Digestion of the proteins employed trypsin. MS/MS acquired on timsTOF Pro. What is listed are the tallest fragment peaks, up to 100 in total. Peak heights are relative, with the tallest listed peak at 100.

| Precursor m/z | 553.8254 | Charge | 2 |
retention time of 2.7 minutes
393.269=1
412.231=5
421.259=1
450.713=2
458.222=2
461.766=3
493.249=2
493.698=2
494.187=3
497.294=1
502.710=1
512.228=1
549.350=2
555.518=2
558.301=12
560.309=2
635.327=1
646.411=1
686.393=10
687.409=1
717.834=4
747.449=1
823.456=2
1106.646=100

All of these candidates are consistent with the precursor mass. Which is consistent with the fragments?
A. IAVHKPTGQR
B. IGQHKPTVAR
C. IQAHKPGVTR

Answer: A
b and y ions that find a matching peak: 9 for A, 0 for B and 0 for C.

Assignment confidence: 99%
Ions assigned: 1106.646 -> precursor | 558.301 -> y5 | 686.393 -> y6 | 412.231 -> y7^2+ | 461.766 -> y8^2+ | 549.350 -> b5 | 823.456 -> y7 | 421.259 -> b4 | 747.449 -> b7 | 646.411 -> b6